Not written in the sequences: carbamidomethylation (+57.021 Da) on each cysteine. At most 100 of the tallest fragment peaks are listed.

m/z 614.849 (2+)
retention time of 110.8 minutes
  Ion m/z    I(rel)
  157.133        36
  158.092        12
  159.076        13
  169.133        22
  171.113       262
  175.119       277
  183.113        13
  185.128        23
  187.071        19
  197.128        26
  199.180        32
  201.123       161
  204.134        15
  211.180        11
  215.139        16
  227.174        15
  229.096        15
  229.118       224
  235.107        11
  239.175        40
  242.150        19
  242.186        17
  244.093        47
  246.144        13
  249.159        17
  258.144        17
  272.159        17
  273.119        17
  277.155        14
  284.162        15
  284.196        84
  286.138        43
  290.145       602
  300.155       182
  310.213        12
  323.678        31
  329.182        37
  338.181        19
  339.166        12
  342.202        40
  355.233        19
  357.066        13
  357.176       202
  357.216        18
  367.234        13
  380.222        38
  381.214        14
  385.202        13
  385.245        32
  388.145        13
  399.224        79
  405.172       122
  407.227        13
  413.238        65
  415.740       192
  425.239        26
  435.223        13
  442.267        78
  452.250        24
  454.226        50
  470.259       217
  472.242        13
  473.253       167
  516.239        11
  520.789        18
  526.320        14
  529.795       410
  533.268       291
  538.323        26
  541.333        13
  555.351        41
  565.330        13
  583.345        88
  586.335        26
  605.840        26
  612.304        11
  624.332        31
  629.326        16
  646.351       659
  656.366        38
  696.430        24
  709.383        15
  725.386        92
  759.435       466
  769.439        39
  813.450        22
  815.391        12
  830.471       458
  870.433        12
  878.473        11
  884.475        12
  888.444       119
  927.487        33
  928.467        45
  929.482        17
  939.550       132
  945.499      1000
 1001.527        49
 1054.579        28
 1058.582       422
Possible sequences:
1. GIIDAIIKDDR (99%)
Mods: none | Matched intensity: 84% | Bond coverage: 10 of 10 | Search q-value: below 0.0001 | Order taken from the database: none
Explained peaks: 157.13 internal-AI-CO | 158.09 y1-NH3 | 159.08 internal-DA-CO | 171.11 b2 | 175.12 y1 | 185.13 internal-AI | 187.07 internal-DA | 199.18 internal-II-CO | 201.12 internal-ID-CO | 227.17 internal-II | 229.12 internal-ID | 242.19 internal-IK | 273.12 y2-NH3 | 284.20 b3 | 290.15 y2 | 300.16 internal-IDA | 323.68 y5++ | 342.20 internal-IID | 380.22 y6++ | 381.21 b4-H2O | 388.15 y3-NH3 | 399.22 b4 | 405.17 y3 | 407.23 y7-NH3++ | 413.24 internal-IIDA | 415.74 y7++ | 442.27 a5 | 452.25 b5-H2O | 470.26 b5 | 472.24 internal-IKDD | 473.25 y8++ | 516.24 y4-NH3 | 520.79 y9-H2O++ | 529.80 y9++ | 533.27 y4 | 555.35 a6 | 565.33 b6-H2O | 583.35 b6 | 586.34 y10++ | 605.84 precursor-H2O++ | 629.33 y5-NH3 | 646.35 y5 | 696.43 b7 | 759.44 y6 | 813.45 y7-NH3 | 830.47 y7 | 927.49 y8-H2O | 928.47 y8-NH3 | 939.55 b9 | 945.50 y8 | 1054.58 b10 | 1058.58 y9

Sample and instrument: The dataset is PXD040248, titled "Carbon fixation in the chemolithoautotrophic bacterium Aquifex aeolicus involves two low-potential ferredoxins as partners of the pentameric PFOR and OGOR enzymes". The sample derives from Aquifex aeolicus. Experimental condition: strain: VF5; material: cells; medium: SME mineral medium with thiosulfate under H2/CO2; time: late exponential phase; extract: total protein extract (5% SDS), S-Trap digestion. The peptides come from proteins digested with trypsin. Measured on Q Exactive (HCD).